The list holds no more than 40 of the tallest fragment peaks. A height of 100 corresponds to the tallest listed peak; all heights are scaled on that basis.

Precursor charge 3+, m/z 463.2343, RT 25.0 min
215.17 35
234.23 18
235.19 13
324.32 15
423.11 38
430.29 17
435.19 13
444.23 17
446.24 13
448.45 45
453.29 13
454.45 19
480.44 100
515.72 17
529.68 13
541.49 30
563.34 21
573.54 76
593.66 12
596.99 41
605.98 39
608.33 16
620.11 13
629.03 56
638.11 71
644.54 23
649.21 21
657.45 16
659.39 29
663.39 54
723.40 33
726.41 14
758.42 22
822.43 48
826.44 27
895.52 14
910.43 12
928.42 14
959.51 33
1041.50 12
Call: LESVHVDM[Oxidation]NISK
Conf.: very high
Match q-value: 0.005
Observed mass: 1386.681 Da
Order not fixed by the main ion series: M8-N9, S11-K12
Ion assignments: 234.23 y2 +SK; 608.33 y5 +M[Oxidation]NI; 723.40 y6 +D; 822.43 y7 +V; 959.51 y8 +H; 480.44 y8^2+; 529.68 y9^2+ +V; 573.54 y10^2+ +S; 638.11 y11^2+ +E; 1041.50 b9; 444.23 y4-17; 324.32 b6-18^2+; 215.17 a2

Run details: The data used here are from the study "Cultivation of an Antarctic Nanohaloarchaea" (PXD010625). The sample: run type: fraction series; organism: Candidatus Nanohaloarchaeum antarcticus with Halorubrum lacusprofundi (enrichment co-culture); material: cells (whole cell protein extract); extract: SDS-PAGE gel slice, in-gel trypsin digest; fraction: gel slice 52-95 kDa. Proteins were proteolysed with trypsin. Data acquired on Orbitrap Fusion Lumos. Expect fragment mass errors of up to 0.5 m/z.